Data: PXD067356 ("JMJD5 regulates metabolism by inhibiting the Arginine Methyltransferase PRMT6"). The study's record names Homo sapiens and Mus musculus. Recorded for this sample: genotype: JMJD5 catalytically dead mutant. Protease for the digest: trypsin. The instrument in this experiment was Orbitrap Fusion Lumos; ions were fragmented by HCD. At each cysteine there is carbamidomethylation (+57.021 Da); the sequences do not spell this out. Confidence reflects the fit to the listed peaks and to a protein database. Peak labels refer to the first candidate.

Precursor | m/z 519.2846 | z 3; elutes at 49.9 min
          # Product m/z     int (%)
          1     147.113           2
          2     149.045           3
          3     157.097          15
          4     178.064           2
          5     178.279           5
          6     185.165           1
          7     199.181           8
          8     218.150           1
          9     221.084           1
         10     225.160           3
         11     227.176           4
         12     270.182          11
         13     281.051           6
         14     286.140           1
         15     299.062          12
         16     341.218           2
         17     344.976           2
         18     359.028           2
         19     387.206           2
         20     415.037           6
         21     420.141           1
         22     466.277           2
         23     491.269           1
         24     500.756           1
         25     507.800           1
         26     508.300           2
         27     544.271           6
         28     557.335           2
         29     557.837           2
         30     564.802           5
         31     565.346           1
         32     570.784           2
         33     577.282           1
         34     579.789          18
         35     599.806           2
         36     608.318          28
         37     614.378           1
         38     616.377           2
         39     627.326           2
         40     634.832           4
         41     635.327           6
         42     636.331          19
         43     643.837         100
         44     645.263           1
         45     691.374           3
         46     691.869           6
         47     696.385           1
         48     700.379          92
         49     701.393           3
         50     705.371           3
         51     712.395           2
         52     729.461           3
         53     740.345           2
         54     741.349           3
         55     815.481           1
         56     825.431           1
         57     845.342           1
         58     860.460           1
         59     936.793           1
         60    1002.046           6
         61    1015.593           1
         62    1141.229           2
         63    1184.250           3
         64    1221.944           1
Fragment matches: y1 at 147.113; b1 at 157.097; b2 at 270.182; b3 at 341.218; y3 at 466.277; y7^2+ at 491.269; y8^2+ at 564.802; y4 at 565.346; y9-NH3^2+ at 599.806; y9^2+ at 608.318; b10^2+ at 627.326; y10-H2O^2+ at 634.832; y10-NH3^2+ at 635.327; y10^2+ at 643.837; y11-H2O^2+ at 691.374; y11-NH3^2+ at 691.869; y5 at 696.385; y11^2+ at 700.379; b11^2+ at 705.371; y6 at 825.431; b7 at 860.460
Leading candidate: (carb)-ILASFREMVYRK
Conf.: 0.85
Calculated mass: 1554.8341 Da; Share of listed intensity explained: 65%; Cleavages seen: 11 of 11; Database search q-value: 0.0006; Precursor neutral mass: 1554.832 Da; Stretches of unproven order: none